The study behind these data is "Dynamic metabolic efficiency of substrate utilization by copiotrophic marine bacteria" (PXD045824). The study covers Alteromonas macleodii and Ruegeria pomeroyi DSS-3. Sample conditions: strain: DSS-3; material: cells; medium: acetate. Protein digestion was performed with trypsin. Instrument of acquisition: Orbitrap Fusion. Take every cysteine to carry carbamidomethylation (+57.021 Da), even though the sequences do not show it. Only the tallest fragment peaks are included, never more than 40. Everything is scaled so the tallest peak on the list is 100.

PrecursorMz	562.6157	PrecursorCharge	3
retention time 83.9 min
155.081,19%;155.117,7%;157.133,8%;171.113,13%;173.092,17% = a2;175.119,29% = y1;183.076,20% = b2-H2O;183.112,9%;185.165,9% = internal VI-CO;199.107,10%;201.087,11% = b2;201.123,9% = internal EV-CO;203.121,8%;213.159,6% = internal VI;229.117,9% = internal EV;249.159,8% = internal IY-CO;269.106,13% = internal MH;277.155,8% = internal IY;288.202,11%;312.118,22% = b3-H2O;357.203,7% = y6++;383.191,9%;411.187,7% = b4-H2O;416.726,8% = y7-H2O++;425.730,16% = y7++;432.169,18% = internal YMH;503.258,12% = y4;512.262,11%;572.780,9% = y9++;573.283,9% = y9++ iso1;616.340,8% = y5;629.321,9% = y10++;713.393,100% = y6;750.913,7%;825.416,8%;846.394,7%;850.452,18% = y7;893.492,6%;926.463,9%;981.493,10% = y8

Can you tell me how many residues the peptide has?
Length: 14 residues.

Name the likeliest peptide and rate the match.
EAEVIYMHPLVNDR, 99%

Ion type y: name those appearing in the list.
y1, y4, y5, y6, y7, y8, y9 and y10.

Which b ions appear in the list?
b2.